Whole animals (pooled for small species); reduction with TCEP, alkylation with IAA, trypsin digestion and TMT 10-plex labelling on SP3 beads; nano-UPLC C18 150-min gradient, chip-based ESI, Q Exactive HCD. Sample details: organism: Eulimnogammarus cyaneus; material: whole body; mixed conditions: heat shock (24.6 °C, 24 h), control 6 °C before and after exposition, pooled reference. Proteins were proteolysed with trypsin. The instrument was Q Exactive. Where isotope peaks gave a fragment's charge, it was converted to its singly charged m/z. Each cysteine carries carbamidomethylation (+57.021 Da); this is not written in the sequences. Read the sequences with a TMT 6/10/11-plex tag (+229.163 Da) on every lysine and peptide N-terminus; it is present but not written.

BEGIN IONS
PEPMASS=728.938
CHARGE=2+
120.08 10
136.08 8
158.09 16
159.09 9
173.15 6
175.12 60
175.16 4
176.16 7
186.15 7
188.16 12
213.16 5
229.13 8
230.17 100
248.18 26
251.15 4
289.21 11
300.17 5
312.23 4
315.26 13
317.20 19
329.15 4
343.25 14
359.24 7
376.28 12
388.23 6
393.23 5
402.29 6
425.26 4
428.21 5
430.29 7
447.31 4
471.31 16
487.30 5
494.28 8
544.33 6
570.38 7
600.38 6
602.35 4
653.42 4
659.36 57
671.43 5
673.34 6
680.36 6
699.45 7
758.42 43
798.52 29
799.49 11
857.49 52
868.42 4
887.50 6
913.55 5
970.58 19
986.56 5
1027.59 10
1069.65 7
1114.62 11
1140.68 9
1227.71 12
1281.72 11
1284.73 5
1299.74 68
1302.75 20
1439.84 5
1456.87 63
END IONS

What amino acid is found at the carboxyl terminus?
Arginine, symbol R.

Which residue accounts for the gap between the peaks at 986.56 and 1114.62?
The gap amounts to 128.06; the matching residue is glutamine (Q) at residue mass 128.06.

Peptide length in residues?
The peptide has 11 residues.

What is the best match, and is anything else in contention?
IQVTQIGEALR, 0.99

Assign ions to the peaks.
158.09: y1-17; 175.12: y1; 230.17: tag ion; 315.26: a1; 343.25: b1; 359.24: y3; 471.31: b2; 570.38: b3; 653.42: b4-18; 671.43: b4; 799.49: b5; 887.50: y8; 986.56: y9; 1114.62: y10; 1456.87: parent

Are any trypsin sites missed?
Count: 0.

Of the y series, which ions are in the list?
y1, y3, y8, y9 and y10.

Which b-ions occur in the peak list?
b1, b2, b3, b4 and b5.

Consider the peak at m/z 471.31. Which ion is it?
What appears at m/z 471.31 is b2, namely the first 2 residues (IQ), charge 1+.